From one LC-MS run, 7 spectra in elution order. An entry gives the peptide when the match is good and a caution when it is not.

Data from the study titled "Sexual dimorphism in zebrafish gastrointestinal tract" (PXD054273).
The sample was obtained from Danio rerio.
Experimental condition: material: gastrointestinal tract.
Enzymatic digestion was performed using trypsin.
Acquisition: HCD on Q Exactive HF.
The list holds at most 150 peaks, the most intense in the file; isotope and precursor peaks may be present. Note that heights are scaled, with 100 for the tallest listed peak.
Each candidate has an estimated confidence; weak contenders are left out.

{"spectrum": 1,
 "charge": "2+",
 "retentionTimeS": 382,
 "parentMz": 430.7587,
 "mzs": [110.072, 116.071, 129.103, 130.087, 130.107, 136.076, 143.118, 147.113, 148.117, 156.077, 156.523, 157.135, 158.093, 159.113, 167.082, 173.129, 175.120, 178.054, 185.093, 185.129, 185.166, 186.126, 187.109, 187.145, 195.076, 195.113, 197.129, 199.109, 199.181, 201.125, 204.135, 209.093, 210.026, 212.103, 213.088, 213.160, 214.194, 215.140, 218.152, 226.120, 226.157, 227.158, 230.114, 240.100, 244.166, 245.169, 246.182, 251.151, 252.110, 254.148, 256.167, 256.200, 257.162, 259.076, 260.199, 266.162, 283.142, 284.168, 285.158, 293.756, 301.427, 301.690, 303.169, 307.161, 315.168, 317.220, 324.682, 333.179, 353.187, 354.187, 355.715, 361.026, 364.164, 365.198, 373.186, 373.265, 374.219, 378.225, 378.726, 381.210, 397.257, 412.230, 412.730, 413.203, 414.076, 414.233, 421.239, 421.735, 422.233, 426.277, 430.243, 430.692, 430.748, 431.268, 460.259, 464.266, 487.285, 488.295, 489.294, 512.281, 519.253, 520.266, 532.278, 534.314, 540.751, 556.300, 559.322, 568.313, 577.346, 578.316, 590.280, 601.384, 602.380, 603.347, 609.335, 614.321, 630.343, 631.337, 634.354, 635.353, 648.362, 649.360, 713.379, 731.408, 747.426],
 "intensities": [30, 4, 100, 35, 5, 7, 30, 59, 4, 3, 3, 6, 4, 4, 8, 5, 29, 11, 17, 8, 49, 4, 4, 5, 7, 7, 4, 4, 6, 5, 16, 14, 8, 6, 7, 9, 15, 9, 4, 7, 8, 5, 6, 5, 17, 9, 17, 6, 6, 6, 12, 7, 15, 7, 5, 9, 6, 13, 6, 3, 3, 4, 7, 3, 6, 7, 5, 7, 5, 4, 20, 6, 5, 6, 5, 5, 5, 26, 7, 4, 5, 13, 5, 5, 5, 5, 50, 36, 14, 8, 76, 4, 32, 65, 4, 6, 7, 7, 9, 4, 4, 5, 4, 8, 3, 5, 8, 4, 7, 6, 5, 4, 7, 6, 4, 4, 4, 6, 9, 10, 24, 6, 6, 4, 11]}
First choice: LVNHLHK [0.55]; VLNHLHK [0.40]
More than one sequence is compatible with the scan.
Interpreted peaks for the leading candidate: 110.072: imm(H); 129.103: y1-H2O; 130.087: y1-NH3; 130.107: y1-H2O 13C; 147.113: y1; 148.117: y1 13C; 185.166: a2; 213.160: b2; 266.162: y2-H2O; 284.168: y2; 324.682: y5++; 374.219: y6++; 397.257: y3; 464.266: b4; 534.314: y4; 577.346: b5; 631.337: y5-NH3; 648.362: y5; 649.360: y5 13C; 747.426: y6

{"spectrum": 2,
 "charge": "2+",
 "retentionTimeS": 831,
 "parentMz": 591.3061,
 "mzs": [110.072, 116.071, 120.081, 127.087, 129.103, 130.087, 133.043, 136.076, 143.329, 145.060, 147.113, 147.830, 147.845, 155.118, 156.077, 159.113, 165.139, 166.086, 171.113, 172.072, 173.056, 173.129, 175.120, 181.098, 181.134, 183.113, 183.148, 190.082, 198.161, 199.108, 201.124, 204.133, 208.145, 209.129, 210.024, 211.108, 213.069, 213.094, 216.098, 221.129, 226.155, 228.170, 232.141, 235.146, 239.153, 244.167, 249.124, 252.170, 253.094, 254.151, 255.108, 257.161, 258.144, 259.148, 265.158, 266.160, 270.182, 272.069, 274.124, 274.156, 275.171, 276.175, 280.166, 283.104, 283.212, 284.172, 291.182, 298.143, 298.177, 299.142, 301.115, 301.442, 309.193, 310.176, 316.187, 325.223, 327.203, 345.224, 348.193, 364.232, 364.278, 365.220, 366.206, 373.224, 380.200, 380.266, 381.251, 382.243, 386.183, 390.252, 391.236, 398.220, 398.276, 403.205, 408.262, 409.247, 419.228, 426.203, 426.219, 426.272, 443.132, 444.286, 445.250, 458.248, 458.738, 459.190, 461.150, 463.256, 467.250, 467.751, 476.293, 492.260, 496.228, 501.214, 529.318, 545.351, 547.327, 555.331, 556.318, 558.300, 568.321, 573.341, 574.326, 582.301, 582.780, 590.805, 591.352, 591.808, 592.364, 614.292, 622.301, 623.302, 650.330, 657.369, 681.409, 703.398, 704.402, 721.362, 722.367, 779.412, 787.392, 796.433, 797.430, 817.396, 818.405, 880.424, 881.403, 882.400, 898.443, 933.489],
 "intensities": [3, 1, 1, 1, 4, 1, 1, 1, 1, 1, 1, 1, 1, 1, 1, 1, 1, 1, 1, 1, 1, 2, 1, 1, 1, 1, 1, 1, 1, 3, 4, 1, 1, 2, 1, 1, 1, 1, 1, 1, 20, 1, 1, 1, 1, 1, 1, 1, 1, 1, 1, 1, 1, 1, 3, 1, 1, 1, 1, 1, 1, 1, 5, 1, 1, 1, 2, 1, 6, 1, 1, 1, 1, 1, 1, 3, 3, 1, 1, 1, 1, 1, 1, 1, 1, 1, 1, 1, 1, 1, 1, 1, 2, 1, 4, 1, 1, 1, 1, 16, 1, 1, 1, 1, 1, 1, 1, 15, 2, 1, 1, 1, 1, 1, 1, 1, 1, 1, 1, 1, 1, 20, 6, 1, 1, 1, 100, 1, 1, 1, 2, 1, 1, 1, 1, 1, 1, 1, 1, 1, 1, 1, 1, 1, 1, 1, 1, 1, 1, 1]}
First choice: TFHDIGLNHK [0.80]
Interpreted peaks: 110.072: imm(H); 120.081: imm(F); 129.103: y1-H2O; 130.087: y1-NH3; 147.113: y1; 221.129: a2; 249.124: b2; 266.160: y2-H2O; 284.172: y2; 386.183: b3; 398.220: y3; 458.248: y8-H2O++; 458.738: y8-NH3++; 467.250: y8++; 467.751: y8++ 13C; 501.214: b4; 568.321: y5; 582.301: prec-H2O++; 614.292: b5; 681.409: y6; 779.412: y7-NH3; 796.433: y7; 797.430: y7 13C; 898.443: b8; 933.489: y8

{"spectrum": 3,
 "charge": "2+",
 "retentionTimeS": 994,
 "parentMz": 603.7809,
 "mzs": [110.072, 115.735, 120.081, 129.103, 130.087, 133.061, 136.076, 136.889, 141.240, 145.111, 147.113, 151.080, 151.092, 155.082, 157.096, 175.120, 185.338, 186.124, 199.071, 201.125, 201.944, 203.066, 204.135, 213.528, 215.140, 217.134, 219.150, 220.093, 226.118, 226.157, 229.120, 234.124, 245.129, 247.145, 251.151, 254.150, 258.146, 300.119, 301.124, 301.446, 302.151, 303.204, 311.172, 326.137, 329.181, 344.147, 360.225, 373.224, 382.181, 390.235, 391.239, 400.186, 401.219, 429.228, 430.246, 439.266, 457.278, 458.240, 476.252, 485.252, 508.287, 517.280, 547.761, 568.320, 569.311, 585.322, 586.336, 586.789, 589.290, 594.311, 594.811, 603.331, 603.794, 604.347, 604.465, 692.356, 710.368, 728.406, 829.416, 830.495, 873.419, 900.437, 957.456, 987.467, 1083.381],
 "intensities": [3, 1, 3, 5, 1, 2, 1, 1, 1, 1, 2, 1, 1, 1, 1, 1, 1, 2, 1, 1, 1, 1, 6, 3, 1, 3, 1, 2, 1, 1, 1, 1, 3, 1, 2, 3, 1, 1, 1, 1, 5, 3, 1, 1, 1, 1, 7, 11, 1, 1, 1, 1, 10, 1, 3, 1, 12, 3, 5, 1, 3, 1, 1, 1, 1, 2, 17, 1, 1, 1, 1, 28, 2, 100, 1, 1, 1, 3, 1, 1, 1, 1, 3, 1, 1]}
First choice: VFTHPQYNSN [0.80]
Interpreted peaks: 110.072: imm(H); 120.081: imm(F); 133.061: y1; 136.076: imm(Y); 203.066: y2-NH3; 219.150: a2; 220.093: y2; 247.145: b2; 485.252: b4; 692.356: b6-H2O; 710.368: b6; 873.419: b7; 987.467: b8

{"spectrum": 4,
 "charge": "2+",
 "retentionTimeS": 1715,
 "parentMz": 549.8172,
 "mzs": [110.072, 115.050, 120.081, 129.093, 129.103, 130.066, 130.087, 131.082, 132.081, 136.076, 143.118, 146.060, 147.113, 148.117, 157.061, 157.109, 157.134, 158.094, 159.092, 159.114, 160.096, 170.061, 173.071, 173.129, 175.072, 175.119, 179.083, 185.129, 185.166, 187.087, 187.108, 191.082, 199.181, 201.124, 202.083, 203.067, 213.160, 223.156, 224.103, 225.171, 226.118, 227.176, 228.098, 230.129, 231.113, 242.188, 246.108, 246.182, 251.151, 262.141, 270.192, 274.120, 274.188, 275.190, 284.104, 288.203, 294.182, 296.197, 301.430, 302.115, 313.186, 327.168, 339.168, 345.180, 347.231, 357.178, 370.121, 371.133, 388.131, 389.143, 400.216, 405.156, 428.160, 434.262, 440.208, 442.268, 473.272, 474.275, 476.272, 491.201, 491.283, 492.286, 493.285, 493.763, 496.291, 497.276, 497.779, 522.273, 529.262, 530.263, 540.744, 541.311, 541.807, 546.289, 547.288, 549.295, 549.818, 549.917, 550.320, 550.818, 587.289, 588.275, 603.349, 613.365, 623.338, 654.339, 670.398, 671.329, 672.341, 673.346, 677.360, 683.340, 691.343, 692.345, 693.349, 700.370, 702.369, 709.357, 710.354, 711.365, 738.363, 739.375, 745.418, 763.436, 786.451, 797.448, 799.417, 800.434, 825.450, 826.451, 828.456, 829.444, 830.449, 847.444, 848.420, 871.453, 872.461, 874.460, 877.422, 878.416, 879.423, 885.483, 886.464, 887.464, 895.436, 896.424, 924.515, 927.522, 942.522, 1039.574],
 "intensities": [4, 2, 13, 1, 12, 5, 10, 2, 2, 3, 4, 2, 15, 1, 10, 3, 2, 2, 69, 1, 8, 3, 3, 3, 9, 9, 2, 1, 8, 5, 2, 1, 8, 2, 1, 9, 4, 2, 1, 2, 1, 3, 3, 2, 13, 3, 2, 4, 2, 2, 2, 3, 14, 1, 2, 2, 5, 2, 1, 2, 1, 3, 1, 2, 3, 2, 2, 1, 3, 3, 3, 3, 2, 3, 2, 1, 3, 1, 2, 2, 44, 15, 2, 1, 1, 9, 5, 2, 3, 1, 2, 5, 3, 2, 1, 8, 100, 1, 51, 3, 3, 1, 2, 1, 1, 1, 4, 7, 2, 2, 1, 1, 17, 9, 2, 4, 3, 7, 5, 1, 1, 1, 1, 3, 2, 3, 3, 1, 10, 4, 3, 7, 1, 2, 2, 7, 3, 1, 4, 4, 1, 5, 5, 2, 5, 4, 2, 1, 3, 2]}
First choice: RIPELSEVR [0.50]
Interpreted peaks: 157.109: y1-H2O; 158.094: y1-NH3; 175.119: y1; 270.192: b2; 274.188: y2; 275.190: y2 13C; 496.291: b4; 541.311: prec-NH3++; 549.818: prec++; 550.320: prec++ 13C; 550.818: prec++ 13C2; 603.349: y5; 797.448: a7; 825.450: b7; 826.451: b7 13C; 829.444: y7; 830.449: y7 13C; 924.515: b8; 942.522: y8

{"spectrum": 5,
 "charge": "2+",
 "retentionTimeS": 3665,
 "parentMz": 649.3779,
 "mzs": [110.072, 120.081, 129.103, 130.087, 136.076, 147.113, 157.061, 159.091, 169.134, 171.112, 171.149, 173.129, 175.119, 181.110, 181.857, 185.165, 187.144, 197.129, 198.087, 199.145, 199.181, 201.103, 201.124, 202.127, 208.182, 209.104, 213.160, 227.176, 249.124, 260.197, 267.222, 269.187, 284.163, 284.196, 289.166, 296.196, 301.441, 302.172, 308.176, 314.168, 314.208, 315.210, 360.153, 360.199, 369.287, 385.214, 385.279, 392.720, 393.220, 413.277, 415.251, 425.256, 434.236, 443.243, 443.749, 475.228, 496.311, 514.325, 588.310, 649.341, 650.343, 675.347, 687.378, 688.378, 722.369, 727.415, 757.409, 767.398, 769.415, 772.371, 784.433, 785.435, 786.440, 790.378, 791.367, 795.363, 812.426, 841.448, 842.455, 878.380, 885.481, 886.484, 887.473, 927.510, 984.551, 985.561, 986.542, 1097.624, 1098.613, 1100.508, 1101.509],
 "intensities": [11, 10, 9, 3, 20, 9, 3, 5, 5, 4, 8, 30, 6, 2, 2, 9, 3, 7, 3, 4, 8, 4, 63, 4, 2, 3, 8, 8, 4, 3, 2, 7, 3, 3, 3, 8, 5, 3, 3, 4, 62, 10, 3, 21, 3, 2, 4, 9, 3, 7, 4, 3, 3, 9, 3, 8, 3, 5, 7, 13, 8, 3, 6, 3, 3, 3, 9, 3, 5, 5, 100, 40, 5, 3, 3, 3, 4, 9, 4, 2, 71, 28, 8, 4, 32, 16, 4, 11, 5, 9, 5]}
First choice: no confident match

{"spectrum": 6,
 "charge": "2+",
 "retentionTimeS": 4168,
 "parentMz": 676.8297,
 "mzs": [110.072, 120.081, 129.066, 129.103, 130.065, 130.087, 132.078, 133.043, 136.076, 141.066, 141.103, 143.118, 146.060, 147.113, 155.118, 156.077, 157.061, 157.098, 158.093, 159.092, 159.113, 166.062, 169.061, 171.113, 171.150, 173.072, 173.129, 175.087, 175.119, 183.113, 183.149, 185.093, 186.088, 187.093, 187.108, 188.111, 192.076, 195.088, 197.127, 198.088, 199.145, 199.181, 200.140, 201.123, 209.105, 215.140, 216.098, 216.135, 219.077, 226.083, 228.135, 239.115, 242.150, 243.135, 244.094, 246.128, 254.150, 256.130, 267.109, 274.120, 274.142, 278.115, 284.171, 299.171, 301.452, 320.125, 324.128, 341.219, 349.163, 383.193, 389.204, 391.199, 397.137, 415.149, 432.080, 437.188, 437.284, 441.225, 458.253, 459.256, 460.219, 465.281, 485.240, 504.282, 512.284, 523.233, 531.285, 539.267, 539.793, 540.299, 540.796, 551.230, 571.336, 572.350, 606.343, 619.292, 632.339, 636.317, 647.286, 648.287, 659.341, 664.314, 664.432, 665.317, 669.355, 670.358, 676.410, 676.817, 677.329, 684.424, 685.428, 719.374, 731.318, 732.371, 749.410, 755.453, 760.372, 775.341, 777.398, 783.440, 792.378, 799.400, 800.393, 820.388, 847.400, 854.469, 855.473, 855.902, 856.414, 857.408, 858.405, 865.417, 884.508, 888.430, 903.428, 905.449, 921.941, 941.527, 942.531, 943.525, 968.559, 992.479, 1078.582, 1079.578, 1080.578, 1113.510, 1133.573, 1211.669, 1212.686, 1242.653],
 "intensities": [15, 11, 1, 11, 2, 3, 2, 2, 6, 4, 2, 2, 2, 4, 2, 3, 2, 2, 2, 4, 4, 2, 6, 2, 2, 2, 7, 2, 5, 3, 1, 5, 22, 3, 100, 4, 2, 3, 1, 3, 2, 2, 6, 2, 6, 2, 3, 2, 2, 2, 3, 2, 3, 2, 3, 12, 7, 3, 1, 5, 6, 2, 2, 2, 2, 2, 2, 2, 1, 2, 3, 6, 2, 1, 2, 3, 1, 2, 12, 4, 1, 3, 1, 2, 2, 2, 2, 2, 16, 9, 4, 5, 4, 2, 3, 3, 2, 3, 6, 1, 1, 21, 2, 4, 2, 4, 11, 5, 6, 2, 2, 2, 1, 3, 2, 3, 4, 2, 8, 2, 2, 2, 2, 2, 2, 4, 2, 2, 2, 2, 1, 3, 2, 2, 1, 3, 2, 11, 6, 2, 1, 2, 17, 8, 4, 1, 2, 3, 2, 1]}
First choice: C(cam)IYNLLQSSSPA [0.99]
Precursor mass error: +0.5 ppm
Intensity explained: 33%
From protein: Coatomer subunit beta (copb1, Q66HV4)
Interpreted peaks: 133.043: a1; 136.076: imm(Y); 187.108: y2; 188.111: y2 13C; 246.128: a2; 256.130: y3-H2O; 274.120: b2; 274.142: y3; 341.219: internal NLL; 391.199: internal IYN; 437.188: b3; 504.282: internal IYNL; 523.233: a4; 551.230: b4; 636.317: a5; 647.286: b5-NH3; 648.287: b5-NH3 13C; 664.314: b5; 665.317: b5 13C; 760.372: b6-NH3; 777.398: b6; 888.430: b7-NH3; 905.449: b7; 992.479: b8

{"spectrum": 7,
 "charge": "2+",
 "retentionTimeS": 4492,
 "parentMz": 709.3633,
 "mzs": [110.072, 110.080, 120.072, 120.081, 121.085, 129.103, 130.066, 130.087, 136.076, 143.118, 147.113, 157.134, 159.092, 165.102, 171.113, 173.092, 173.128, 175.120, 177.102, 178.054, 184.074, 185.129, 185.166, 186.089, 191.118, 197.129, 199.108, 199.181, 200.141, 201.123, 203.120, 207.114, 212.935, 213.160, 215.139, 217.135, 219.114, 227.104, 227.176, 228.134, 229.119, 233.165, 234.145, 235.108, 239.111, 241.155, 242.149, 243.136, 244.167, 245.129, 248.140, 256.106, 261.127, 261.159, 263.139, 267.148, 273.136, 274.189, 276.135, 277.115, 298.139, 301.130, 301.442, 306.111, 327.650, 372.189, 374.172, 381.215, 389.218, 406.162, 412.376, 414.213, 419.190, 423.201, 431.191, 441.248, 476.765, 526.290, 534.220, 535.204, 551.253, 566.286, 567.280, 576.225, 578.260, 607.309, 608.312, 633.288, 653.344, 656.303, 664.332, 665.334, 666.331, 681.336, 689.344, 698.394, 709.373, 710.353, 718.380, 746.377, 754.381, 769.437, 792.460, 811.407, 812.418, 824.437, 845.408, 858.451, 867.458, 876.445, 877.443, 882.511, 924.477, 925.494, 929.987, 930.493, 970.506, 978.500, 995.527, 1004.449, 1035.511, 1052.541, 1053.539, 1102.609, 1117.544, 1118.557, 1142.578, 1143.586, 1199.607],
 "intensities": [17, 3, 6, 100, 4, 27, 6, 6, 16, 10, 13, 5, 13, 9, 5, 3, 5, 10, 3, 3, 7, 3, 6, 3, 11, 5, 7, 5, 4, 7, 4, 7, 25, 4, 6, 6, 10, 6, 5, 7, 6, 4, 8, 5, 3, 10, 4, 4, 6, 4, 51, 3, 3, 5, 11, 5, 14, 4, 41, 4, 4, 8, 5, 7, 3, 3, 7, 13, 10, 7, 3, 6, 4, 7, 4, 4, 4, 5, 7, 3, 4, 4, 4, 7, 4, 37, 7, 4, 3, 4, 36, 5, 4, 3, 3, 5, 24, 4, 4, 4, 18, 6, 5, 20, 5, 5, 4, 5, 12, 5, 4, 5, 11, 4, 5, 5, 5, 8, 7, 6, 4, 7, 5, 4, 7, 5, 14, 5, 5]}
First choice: (cam)-AFFQLFPEFSK [0.65]
Interpreted peaks: 120.081: imm(F); 121.085: imm(F) 13C; 129.103: y1-H2O; 130.087: y1-NH3; 147.113: y1; 199.108: internal PE-CO; 207.114: internal FS-CO; 217.135: internal FP-CO; 227.104: internal PE; 233.165: internal LF-CO; 234.145: y2; 235.108: internal FS; 242.149: internal QL; 245.129: internal FP; 248.140: a2; 261.159: internal LF; 276.135: b2; 374.172: internal FPE; 381.215: y3; 389.218: internal FQL; 423.201: b3; 551.253: b4; 607.309: y5; 608.312: y5 13C; 664.332: b5; 665.334: b5 13C; 666.331: b5 13C2; 754.381: y6; 811.407: b6; 867.458: y7; 978.500: y8-NH3; 995.527: y8; 1142.578: y9; 1143.586: y9 13C